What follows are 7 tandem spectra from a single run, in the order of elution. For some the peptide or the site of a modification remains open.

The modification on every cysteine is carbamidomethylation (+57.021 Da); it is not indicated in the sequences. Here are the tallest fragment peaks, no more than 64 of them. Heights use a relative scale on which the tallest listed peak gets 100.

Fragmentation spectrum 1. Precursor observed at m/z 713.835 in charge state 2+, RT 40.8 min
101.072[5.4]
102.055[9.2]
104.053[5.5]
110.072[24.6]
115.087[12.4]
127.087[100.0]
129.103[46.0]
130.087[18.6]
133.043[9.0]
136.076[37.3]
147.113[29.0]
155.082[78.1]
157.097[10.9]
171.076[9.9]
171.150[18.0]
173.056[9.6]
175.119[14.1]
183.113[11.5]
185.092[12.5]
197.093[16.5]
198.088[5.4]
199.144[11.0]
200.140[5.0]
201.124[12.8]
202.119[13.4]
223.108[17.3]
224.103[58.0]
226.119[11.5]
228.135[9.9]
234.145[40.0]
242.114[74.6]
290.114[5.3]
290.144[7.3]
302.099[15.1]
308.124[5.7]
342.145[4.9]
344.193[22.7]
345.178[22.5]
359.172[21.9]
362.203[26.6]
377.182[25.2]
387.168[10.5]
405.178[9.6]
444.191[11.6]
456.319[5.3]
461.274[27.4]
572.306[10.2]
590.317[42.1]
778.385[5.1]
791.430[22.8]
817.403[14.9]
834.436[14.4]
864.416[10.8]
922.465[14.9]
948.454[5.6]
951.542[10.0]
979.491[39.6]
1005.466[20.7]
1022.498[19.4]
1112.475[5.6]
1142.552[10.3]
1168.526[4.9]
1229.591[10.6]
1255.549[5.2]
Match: GPSYGMSR(+0.98)EVQSK
How sure: 0.99
Other possibilities: none found
Modified residues: citrullination on R8 | Elemental formula: C59H95N17O22S | From protein: Transgelin (TAGLN, Q01995) | Taxon: Homo sapiens | Order not fixed by the main ion series: G1-P2, G5-M6, S7-R8
Marked peaks:
101.072[5.4] imm. Q
102.055[9.2] imm. E
104.053[5.5] imm. M
110.072[24.6] unknown
115.087[12.4] unknown
127.087[100.0] a2+
129.103[46.0] y1-H2O+
130.087[18.6] y1-NH3+
133.043[9.0] unknown
136.076[37.3] imm. Y
147.113[29.0] y1+
155.082[78.1] b2+
157.097[10.9] internal-PS-CO
171.076[9.9] unknown
171.150[18.0] unknown
173.056[9.6] unknown
175.119[14.1] unknown
183.113[11.5] unknown
185.092[12.5] internal-PS
197.093[16.5] unknown
198.088[5.4] unknown
199.144[11.0] unknown
200.140[5.0] internal-VQ-CO
201.124[12.8] unknown
202.119[13.4] unknown
223.108[17.3] unknown
224.103[58.0] b3-H2O+
226.119[11.5] unknown
228.135[9.9] internal-VQ
234.145[40.0] y2+
242.114[74.6] b3+
290.114[5.3] internal-SYG-H2O
290.144[7.3] unknown
302.099[15.1] unknown
308.124[5.7] internal-SYG
342.145[4.9] unknown
344.193[22.7] y3-H2O+
345.178[22.5] y3-NH3+
359.172[21.9] unknown
362.203[26.6] y3+
377.182[25.2] a4+
387.168[10.5] b4-H2O+
405.178[9.6] b4+
444.191[11.6] b5-H2O+
456.319[5.3] unknown
461.274[27.4] y4+
572.306[10.2] y5-H2O+
590.317[42.1] y5+
778.385[5.1] unknown
791.430[22.8] unknown
817.403[14.9] y7-NH3+
834.436[14.4] y7+
864.416[10.8] unknown
922.465[14.9] unknown
948.454[5.6] y8-NH3+
951.542[10.0] unknown
979.491[39.6] unknown
1005.466[20.7] y9-NH3+
1022.498[19.4] y9+
1112.475[5.6] unknown
1142.552[10.3] unknown
1168.526[4.9] y10-NH3+
1229.591[10.6] unknown
1255.549[5.2] unknown

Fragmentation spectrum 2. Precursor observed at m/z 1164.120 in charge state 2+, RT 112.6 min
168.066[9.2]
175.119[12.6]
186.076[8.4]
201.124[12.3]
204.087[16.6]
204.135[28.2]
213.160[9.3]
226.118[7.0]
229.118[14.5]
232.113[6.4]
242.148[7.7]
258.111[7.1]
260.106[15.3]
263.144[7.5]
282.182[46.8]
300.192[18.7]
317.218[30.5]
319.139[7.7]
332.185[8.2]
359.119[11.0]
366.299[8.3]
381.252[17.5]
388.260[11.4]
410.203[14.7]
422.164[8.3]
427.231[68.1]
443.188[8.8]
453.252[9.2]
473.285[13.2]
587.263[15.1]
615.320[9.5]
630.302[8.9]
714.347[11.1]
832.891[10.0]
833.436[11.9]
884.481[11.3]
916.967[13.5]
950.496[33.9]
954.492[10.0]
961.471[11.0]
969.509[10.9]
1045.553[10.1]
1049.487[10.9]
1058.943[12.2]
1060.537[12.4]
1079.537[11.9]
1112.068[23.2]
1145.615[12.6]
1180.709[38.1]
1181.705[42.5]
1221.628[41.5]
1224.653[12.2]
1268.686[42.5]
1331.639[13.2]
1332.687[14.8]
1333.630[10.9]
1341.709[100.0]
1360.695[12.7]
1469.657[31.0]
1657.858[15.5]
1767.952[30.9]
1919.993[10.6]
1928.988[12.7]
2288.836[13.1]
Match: VLSVCPSNKPAIVEAGGMQALGK isolated at M+1
How sure: 0.90
Other possibilities: none found
Modified residues: only the fixed ones | Elemental formula: C100H172N28O31S2 | From protein: Junction plakoglobin (JUP, P14923) | Taxon: Homo sapiens | Order not fixed by the main ion series: V1-L2, V4-C5, P6-K9, P10-I12, E14-Q19, G22-K23
Marked peaks:
168.066[9.2] unknown
175.119[12.6] unknown
186.076[8.4] unknown
201.124[12.3] unknown
204.087[16.6] unknown
204.135[28.2] y2+
213.160[9.3] b2+
226.118[7.0] unknown
229.118[14.5] unknown
232.113[6.4] unknown
242.148[7.7] internal-ALG
258.111[7.1] internal-EAG
260.106[15.3] unknown
263.144[7.5] unknown
282.182[46.8] b3-H2O+
300.192[18.7] b3+
317.218[30.5] y3+
319.139[7.7] unknown
332.185[8.2] unknown
359.119[11.0] unknown
366.299[8.3] unknown
381.252[17.5] b4-H2O+
388.260[11.4] y4+
410.203[14.7] unknown
422.164[8.3] unknown
427.231[68.1] internal-PSNK
443.188[8.8] unknown
453.252[9.2] unknown
473.285[13.2] unknown
587.263[15.1] unknown
615.320[9.5] unknown
630.302[8.9] unknown
714.347[11.1] unknown
832.891[10.0] unknown
833.436[11.9] unknown
884.481[11.3] y18++
916.967[13.5] unknown
950.496[33.9] unknown
954.492[10.0] unknown
961.471[11.0] y10+
969.509[10.9] unknown
1045.553[10.1] unknown
1049.487[10.9] unknown
1058.943[12.2] unknown
1060.537[12.4] y11+
1079.537[11.9] unknown
1112.068[23.2] unknown
1145.615[12.6] unknown
1180.709[38.1] unknown
1181.705[42.5] unknown
1221.628[41.5] unknown
1224.653[12.2] unknown
1268.686[42.5] unknown
1331.639[13.2] unknown
1332.687[14.8] unknown
1333.630[10.9] unknown
1341.709[100.0] y14+
1360.695[12.7] unknown
1469.657[31.0] unknown
1657.858[15.5] unknown
1767.952[30.9] y18+
1919.993[10.6] unknown
1928.988[12.7] unknown
2288.836[13.1] unknown

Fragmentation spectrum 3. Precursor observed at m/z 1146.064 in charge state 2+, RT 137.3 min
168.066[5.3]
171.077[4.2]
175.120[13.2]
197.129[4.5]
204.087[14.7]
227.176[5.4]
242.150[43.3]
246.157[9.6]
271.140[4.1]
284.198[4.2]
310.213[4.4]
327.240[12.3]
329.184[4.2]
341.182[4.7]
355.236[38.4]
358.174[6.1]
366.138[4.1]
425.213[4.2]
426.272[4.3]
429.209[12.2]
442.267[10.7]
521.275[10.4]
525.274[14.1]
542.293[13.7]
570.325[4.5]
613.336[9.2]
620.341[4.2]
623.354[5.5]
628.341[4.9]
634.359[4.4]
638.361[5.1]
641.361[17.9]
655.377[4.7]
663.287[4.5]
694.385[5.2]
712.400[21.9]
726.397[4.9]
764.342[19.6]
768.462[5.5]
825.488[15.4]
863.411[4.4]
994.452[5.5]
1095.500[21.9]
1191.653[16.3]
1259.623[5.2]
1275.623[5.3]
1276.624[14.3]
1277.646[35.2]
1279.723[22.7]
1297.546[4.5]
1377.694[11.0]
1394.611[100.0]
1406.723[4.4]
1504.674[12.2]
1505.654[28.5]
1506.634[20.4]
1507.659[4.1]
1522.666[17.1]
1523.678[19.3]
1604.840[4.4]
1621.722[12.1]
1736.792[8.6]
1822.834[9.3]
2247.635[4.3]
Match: GALILSNVQPSDTMVTQCEAR isolated at M+1
How sure: 0.90
Other possibilities: none found
Modified residues: only the fixed ones | Elemental formula: C94H160N28O34S2 | From protein: Neural cell adhesion molecule L1 (L1CAM, P32004) | Taxon: Homo sapiens | Order not fixed by the main ion series: G1-L3, S6-N7, S11-D12, Q17-E19
Marked peaks:
168.066[5.3] unknown
171.077[4.2] unknown
175.120[13.2] y1+
197.129[4.5] unknown
204.087[14.7] unknown
227.176[5.4] internal-LI
242.150[43.3] b3+
246.157[9.6] y2+
271.140[4.1] unknown
284.198[4.2] unknown
310.213[4.4] unknown
327.240[12.3] a4+
329.184[4.2] internal-VTQ
341.182[4.7] unknown
355.236[38.4] b4+
358.174[6.1] y3-NH3+
366.138[4.1] unknown
425.213[4.2] unknown
426.272[4.3] unknown
429.209[12.2] internal-SNVQ
442.267[10.7] unknown
521.275[10.4] unknown
525.274[14.1] unknown
542.293[13.7] unknown
570.325[4.5] unknown
613.336[9.2] unknown
620.341[4.2] unknown
623.354[5.5] unknown
628.341[4.9] unknown
634.359[4.4] unknown
638.361[5.1] unknown
641.361[17.9] unknown
655.377[4.7] unknown
663.287[4.5] y5+
694.385[5.2] unknown
712.400[21.9] unknown
726.397[4.9] unknown
764.342[19.6] y6+
768.462[5.5] b8+
825.488[15.4] unknown
863.411[4.4] y7+
994.452[5.5] y8+
1095.500[21.9] y9+
1191.653[16.3] unknown
1259.623[5.2] unknown
1275.623[5.3] unknown
1276.624[14.3] unknown
1277.646[35.2] unknown
1279.723[22.7] unknown
1297.546[4.5] y11+
1377.694[11.0] unknown
1394.611[100.0] y12+
1406.723[4.4] unknown
1504.674[12.2] y13-H2O+
1505.654[28.5] y13-NH3+
1506.634[20.4] unknown
1507.659[4.1] unknown
1522.666[17.1] y13+
1523.678[19.3] y13+ 13C
1604.840[4.4] unknown
1621.722[12.1] y14+
1736.792[8.6] unknown
1822.834[9.3] y16+
2247.635[4.3] unknown

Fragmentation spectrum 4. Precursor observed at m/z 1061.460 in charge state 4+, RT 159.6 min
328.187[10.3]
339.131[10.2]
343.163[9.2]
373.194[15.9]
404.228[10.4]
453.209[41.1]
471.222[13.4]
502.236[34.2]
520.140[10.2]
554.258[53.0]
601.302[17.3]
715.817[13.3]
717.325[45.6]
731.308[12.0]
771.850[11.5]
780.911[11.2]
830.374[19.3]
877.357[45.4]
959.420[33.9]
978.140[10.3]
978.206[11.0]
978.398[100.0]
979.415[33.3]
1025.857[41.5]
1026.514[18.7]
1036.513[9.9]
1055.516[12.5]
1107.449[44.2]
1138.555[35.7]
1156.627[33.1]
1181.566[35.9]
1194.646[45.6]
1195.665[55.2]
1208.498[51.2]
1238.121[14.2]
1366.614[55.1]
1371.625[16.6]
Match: KCDPTEVELDNQIVTATQSNICDEDSATETCYTYDR isolated at M+1
How sure: 0.75
Other possibilities: KCDPTEVELDN(+0.98)QIVTATQSNICDEDSATETCYTYDR, 0.10; KCDPTEVELDNQ(+0.98)IVTATQSNICDEDSATETCYTYDR, 0.05
From protein: Immunoglobulin J chain (JCHAIN, P01591) | Taxon: Homo sapiens
Marked peaks, taking the likeliest candidate:
328.187[10.3] unknown
339.131[10.2] unknown
343.163[9.2] internal-LDN
373.194[15.9] unknown
404.228[10.4] unknown
453.209[41.1] y3+
471.222[13.4] internal-LDNQ
502.236[34.2] unknown
520.140[10.2] internal-CDED
554.258[53.0] y4+
601.302[17.3] unknown
715.817[13.3] unknown
717.325[45.6] y5+
731.308[12.0] b6+
771.850[11.5] unknown
780.911[11.2] unknown
830.374[19.3] b7+
877.357[45.4] y6+
959.420[33.9] b8+
978.140[10.3] unknown
978.206[11.0] unknown
978.398[100.0] y7+
979.415[33.3] unknown
1025.857[41.5] unknown
1026.514[18.7] unknown
1036.513[9.9] unknown
1055.516[12.5] unknown
1107.449[44.2] y8+
1138.555[35.7] unknown
1156.627[33.1] unknown
1181.566[35.9] unknown
1194.646[45.6] unknown
1195.665[55.2] unknown
1208.498[51.2] y9+
1238.121[14.2] unknown
1366.614[55.1] unknown
1371.625[16.6] unknown

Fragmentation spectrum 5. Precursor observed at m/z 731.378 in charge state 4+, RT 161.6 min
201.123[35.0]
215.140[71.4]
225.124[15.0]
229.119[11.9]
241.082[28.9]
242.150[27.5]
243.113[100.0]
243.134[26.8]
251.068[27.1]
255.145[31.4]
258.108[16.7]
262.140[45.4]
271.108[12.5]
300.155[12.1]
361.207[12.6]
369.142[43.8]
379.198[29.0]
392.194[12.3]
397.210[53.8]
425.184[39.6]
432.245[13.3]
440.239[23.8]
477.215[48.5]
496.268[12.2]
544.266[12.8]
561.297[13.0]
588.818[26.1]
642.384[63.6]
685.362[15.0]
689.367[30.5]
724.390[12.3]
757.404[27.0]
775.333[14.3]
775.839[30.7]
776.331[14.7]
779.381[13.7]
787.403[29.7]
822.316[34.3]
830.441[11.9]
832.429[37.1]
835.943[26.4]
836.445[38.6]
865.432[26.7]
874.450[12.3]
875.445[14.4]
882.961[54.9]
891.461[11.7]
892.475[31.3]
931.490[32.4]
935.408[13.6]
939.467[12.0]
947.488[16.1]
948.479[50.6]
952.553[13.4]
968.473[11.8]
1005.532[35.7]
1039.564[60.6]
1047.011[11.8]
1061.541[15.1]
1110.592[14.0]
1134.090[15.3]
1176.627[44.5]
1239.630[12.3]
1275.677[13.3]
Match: EIATLQEQLMTSEATVHSLQATVHQR isolated at M+1
How sure: 0.90
Other possibilities: none found
Modified residues: none | Elemental formula: C123H205N37O43S | From protein: Vimentin-type intermediate filament-associated coiled-coil protein (VMAC, Q2NL98) | Taxon: Homo sapiens | Order not fixed by the main ion series: A3-L9, S12-E13, A14-T15, S18-V23, H24-R26
Marked peaks:
201.123[35.0] unknown
215.140[71.4] a2+
225.124[15.0] b2-H2O+
229.119[11.9] unknown
241.082[28.9] unknown
242.150[27.5] unknown
243.113[100.0] unknown
243.134[26.8] b2+
251.068[27.1] unknown
255.145[31.4] unknown
258.108[16.7] unknown
262.140[45.4] unknown
271.108[12.5] unknown
300.155[12.1] unknown
361.207[12.6] unknown
369.142[43.8] unknown
379.198[29.0] unknown
392.194[12.3] unknown
397.210[53.8] b4-H2O+
425.184[39.6] unknown
432.245[13.3] unknown
440.239[23.8] y3+
477.215[48.5] unknown
496.268[12.2] unknown
544.266[12.8] unknown
561.297[13.0] unknown
588.818[26.1] y10++
642.384[63.6] unknown
685.362[15.0] unknown
689.367[30.5] unknown
724.390[12.3] y13++
757.404[27.0] unknown
775.333[14.3] unknown
775.839[30.7] unknown
776.331[14.7] unknown
779.381[13.7] unknown
787.403[29.7] unknown
822.316[34.3] unknown
830.441[11.9] unknown
832.429[37.1] y15++
835.943[26.4] unknown
836.445[38.6] unknown
865.432[26.7] unknown
874.450[12.3] y16-NH3++
875.445[14.4] unknown
882.961[54.9] y16++
891.461[11.7] unknown
892.475[31.3] unknown
931.490[32.4] y25+++
935.408[13.6] unknown
939.467[12.0] y17-H2O++
947.488[16.1] unknown
948.479[50.6] y17++
952.553[13.4] unknown
968.473[11.8] unknown
1005.532[35.7] unknown
1039.564[60.6] y9+
1047.011[11.8] unknown
1061.541[15.1] unknown
1110.592[14.0] unknown
1134.090[15.3] unknown
1176.627[44.5] y10+
1239.630[12.3] unknown
1275.677[13.3] y11+

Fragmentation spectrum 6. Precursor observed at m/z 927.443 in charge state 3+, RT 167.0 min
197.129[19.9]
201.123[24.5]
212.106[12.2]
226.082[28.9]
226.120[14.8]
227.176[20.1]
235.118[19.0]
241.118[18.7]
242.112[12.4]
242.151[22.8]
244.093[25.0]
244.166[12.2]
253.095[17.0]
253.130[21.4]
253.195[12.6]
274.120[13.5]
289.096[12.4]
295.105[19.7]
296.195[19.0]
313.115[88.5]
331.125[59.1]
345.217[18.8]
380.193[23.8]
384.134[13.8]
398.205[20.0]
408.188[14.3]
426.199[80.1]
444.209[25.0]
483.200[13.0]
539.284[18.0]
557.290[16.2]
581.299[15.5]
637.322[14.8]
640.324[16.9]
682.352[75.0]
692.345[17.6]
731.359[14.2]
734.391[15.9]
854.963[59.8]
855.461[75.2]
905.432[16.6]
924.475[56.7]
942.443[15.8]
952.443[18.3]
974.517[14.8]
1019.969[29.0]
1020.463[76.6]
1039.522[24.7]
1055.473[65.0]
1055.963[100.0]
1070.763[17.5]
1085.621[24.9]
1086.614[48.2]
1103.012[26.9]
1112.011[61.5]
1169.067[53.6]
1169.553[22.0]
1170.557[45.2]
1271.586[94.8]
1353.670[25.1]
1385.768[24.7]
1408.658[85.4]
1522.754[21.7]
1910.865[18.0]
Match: ENSLILAGGDCQLHTMDLETGTFTR isolated at M+1
How sure: 0.90
Other possibilities: none found
Modified residues: only the fixed ones | Elemental formula: C116H187N33O42S2 | From protein: THO complex subunit 6 (THOC6, Q86W42) | Taxon: Homo sapiens | Order not fixed by the main ion series: E1-N2, C11-L13, L18-E19, G21-R25
Marked peaks:
197.129[19.9] unknown
201.123[24.5] internal-SL
212.106[12.2] unknown
226.082[28.9] b2-H2O+
226.120[14.8] unknown
227.176[20.1] internal-LI
235.118[19.0] unknown
241.118[18.7] unknown
242.112[12.4] unknown
242.151[22.8] internal-QL
244.093[25.0] b2+
244.166[12.2] unknown
253.095[17.0] unknown
253.130[21.4] unknown
253.195[12.6] unknown
274.120[13.5] unknown
289.096[12.4] internal-CQ
295.105[19.7] unknown
296.195[19.0] unknown
313.115[88.5] b3-H2O+
331.125[59.1] b3+
345.217[18.8] unknown
380.193[23.8] unknown
384.134[13.8] unknown
398.205[20.0] unknown
408.188[14.3] unknown
426.199[80.1] b4-H2O+
444.209[25.0] b4+
483.200[13.0] unknown
539.284[18.0] b5-H2O+
557.290[16.2] b5+
581.299[15.5] y5+
637.322[14.8] unknown
640.324[16.9] unknown
682.352[75.0] y6+
692.345[17.6] unknown
731.359[14.2] unknown
734.391[15.9] unknown
854.963[59.8] unknown
855.461[75.2] b9+
905.432[16.6] y15++
924.475[56.7] y8+
942.443[15.8] unknown
952.443[18.3] unknown
974.517[14.8] unknown
1019.969[29.0] y18++
1020.463[76.6] y18++ 13C
1039.522[24.7] y9+
1055.473[65.0] y19++
1055.963[100.0] unknown
1070.763[17.5] unknown
1085.621[24.9] unknown
1086.614[48.2] unknown
1103.012[26.9] y20-H2O++
1112.011[61.5] y20++
1169.067[53.6] unknown
1169.553[22.0] unknown
1170.557[45.2] y10+
1271.586[94.8] y11+
1353.670[25.1] b13-H2O+
1385.768[24.7] unknown
1408.658[85.4] y12+
1522.754[21.7] unknown
1910.865[18.0] unknown

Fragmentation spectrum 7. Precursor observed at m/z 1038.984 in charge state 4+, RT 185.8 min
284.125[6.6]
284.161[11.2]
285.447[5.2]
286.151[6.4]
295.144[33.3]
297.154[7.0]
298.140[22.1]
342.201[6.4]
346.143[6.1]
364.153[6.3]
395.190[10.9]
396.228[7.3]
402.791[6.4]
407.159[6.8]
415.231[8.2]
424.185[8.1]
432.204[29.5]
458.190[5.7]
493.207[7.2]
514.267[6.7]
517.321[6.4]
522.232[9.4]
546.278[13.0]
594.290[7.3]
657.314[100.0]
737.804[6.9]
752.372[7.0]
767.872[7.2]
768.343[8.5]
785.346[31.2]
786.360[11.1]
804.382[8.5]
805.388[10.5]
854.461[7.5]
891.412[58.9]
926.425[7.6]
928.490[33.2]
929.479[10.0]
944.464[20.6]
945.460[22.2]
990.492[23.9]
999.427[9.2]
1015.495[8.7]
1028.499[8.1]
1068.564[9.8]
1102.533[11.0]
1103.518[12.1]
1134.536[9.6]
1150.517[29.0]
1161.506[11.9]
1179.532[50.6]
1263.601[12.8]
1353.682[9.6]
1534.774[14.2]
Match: ERPGSEEPPAEPVSFYTQPFSHYGQALCVSFPQPCR isolated at M+1
How sure: 0.90
Other possibilities: none found
Modified residues: only the fixed ones | Elemental formula: C185H267N49O57S2 | From protein: Aminopeptidase B (RNPEP, Q9H4A4) | Taxon: Homo sapiens | Order not fixed by the main ion series: E1-R2, P3-E7, P8-E11, P12-V13, S14-F15, Y16-A26, P32-Q33, P34-R36
Marked peaks:
284.125[6.6] unknown
284.161[11.2] internal-PVS
285.447[5.2] unknown
286.151[6.4] b2+
295.144[33.3] unknown
297.154[7.0] unknown
298.140[22.1] internal-PAE
342.201[6.4] unknown
346.143[6.1] unknown
364.153[6.3] unknown
395.190[10.9] internal-EPPA
396.228[7.3] unknown
402.791[6.4] unknown
407.159[6.8] unknown
415.231[8.2] unknown
424.185[8.1] unknown
432.204[29.5] y3+
458.190[5.7] unknown
493.207[7.2] unknown
514.267[6.7] unknown
517.321[6.4] unknown
522.232[9.4] unknown
546.278[13.0] unknown
594.290[7.3] internal-PVSFY
657.314[100.0] y5+
737.804[6.9] unknown
752.372[7.0] unknown
767.872[7.2] unknown
768.343[8.5] unknown
785.346[31.2] b7+
786.360[11.1] unknown
804.382[8.5] y6+
805.388[10.5] b15++
854.461[7.5] unknown
891.412[58.9] y7+
926.425[7.6] y23+++
928.490[33.2] unknown
929.479[10.0] unknown
944.464[20.6] unknown
945.460[22.2] unknown
990.492[23.9] y8+
999.427[9.2] unknown
1015.495[8.7] unknown
1028.499[8.1] unknown
1068.564[9.8] unknown
1102.533[11.0] unknown
1103.518[12.1] unknown
1134.536[9.6] unknown
1150.517[29.0] y9+
1161.506[11.9] b11-H2O+
1179.532[50.6] b11+
1263.601[12.8] y10+
1353.682[9.6] unknown
1534.774[14.2] unknown

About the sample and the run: The biological source of the sample is Homo sapiens. Colon mucosal biopsies from gastrointestinal healthy rheumatoid arthritis patients were analysed by label-free proteomics to look for inflammatory bowel disease-related changes. This submission holds only the 11 rheumatoid arthritis patients, each biopsy run in technical triplicate; ulcerative colitis and control samples were deposited separately. Conditions of this sample: material: colon mucosa biopsy; clinical group: rheumatoid arthritis, gastrointestinal healthy; method: label-free LC-MS/MS, Q Exactive Plus, positive DDA. The peptides result from digestion with trypsin. The peptide ions were fragmented by HCD.